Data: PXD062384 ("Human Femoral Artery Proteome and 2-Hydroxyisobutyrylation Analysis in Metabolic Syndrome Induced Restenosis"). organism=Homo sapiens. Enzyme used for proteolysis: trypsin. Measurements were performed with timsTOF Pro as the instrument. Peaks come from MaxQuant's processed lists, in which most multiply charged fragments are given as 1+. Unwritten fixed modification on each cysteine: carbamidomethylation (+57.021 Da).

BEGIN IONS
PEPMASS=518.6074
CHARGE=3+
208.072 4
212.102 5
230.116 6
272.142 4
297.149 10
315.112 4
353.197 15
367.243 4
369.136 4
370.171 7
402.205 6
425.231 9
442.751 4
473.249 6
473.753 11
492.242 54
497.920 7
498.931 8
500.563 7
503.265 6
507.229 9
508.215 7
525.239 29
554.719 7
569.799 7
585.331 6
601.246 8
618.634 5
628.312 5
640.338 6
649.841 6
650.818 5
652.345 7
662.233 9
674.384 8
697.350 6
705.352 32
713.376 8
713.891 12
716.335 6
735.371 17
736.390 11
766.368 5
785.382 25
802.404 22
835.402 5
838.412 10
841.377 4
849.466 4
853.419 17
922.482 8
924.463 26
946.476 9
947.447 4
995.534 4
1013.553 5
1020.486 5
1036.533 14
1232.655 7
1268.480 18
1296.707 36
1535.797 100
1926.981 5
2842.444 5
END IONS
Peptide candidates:
1. QEQRPLPNVSTER 0.90
Chemical formula: C64H108N22O23; Explained intensity: 38%; Backbone bonds with an ion: 5 of 12; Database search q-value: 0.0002; From protein: Uncharacterized protein C1orf198 (C1orf198, Q9H425); Species: Homo sapiens; Residues the ladder does not order: Q3-L6, N8-V9, S10-R13
Peak identities: 230.12 a2 | 367.24 internal-RPL | 369.14 b3-NH3 | 425.23 b7²⁺ | 473.25 b8-H2O²⁺ | 492.24 y4 | 525.24 b4-NH3 | 640.34 y11-NH3²⁺ | 705.35 y6 | 713.38 y12²⁺ | 735.37 b6-NH3 | 785.38 y7-NH3 | 802.40 y7 | 849.47 b7 | 946.48 b8-NH3 | 1232.66 b11-H2O | 1296.71 y11